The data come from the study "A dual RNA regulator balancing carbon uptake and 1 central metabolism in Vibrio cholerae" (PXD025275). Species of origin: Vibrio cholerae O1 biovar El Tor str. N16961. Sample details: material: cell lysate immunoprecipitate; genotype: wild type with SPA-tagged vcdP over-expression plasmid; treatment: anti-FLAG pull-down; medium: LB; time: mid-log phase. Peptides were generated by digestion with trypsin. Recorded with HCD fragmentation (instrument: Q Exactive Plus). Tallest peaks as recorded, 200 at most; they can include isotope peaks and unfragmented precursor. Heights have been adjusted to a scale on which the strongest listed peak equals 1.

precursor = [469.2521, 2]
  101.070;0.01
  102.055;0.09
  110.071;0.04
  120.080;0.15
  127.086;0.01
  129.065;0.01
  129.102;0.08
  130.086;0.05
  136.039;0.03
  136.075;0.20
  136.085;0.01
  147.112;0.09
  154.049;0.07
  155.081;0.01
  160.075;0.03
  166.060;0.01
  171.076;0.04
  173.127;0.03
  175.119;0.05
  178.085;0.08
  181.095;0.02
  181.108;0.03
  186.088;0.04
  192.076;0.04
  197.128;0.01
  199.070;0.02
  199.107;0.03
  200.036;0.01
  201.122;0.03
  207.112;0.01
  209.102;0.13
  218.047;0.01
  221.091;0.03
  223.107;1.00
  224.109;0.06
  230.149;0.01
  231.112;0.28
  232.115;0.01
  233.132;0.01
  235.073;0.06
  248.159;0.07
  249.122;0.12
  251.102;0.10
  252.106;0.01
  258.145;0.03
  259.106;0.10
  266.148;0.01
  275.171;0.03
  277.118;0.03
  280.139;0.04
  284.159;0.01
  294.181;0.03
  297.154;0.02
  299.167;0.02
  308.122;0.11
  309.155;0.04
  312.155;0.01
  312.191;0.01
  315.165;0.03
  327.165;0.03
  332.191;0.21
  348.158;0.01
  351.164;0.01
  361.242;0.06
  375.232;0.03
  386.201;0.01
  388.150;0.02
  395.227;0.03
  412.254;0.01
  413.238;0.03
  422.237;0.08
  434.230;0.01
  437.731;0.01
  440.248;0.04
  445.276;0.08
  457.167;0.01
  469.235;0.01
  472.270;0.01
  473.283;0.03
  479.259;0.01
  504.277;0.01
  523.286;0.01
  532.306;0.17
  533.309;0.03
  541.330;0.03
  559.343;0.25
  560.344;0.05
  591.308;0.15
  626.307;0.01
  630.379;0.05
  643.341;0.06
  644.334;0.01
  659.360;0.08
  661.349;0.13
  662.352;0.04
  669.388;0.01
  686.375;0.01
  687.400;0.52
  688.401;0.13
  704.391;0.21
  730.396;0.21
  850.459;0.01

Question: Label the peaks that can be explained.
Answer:
y1	147.112
y2	248.159
y3	361.242
y5	559.343
y6	630.379
y7	687.400
y8	850.459
b2	251.102
b3	308.122
y1-H2O	129.102
y1-NH3	130.086
y2-H2O	230.149
y5-H2O	541.330
y7-H2O	669.388
a2	223.107
internal GA-CO	101.070
internal GA	129.065
internal PT-H2O	181.095
internal PT	199.107
internal YG	221.091
internal PTI-H2O	294.181
internal PTI	312.191
internal GAPT	327.165
internal PTIT	413.238
Imm-Y	136.075
a2 13C	224.109
b2 13C	252.106
y5 13C	560.344
y7 13C	688.401

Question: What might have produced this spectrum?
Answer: SYGAPTITK (99%)

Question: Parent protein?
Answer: Chaperonin GroEL 2 (groEL2, Q9KLC6), residues 43 to 51.

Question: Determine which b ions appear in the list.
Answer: b2 and b3.

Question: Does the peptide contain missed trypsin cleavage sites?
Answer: Count: 0.

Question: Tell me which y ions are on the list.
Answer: y1, y2, y3, y5, y6, y7 and y8.